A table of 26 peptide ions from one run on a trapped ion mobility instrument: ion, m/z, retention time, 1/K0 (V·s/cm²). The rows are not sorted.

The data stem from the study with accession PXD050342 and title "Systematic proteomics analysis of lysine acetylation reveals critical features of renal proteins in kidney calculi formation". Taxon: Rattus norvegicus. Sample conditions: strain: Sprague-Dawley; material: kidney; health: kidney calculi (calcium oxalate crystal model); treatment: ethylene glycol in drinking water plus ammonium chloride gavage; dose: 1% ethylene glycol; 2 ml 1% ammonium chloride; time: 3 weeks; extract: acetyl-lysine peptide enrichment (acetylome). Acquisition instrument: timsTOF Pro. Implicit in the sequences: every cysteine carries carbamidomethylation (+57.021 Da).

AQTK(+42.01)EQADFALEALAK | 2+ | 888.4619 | 42.9 min | 1.156
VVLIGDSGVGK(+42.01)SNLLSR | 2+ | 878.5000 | 44.3 min | 1.153
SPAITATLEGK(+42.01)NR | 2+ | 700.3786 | 26.9 min | 0.990
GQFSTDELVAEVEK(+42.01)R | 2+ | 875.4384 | 44.0 min | 1.121
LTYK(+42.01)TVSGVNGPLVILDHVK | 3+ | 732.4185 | 50.2 min | 0.946
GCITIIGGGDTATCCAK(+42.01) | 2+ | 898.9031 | 36.9 min | 1.093
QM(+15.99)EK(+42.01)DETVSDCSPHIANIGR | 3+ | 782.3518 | 23.0 min | 1.028
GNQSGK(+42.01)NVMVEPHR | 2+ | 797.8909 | 13.3 min | 1.033
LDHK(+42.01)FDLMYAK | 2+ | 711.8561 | 34.9 min | 1.064
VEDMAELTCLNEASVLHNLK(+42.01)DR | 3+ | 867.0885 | 50.4 min | 1.103
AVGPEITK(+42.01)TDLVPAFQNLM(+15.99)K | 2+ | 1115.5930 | 51.6 min | 1.266
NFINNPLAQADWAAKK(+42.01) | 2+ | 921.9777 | 47.5 min | 1.177
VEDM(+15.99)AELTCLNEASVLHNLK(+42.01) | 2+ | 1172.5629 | 49.6 min | 1.267
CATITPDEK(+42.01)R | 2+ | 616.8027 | 13.1 min | 0.924
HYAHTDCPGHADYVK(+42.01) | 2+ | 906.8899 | 9.9 min | 1.118
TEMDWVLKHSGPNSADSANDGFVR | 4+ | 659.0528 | 34.9 min | 0.873
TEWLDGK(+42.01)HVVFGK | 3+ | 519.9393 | 39.0 min | 0.854
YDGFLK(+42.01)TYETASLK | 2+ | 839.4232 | 42.9 min | 1.116
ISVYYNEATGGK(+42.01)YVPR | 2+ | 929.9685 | 33.9 min | 1.143
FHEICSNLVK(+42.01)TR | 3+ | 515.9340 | 23.1 min | 0.800
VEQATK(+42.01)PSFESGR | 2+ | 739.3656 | 19.0 min | 0.996
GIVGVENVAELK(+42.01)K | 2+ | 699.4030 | 38.9 min | 1.011
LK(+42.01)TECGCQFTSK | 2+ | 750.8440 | 15.7 min | 1.022
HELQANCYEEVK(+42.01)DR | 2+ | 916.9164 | 17.5 min | 1.128
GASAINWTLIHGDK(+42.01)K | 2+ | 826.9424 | 34.1 min | 1.150
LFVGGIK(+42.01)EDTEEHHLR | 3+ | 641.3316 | 28.2 min | 0.920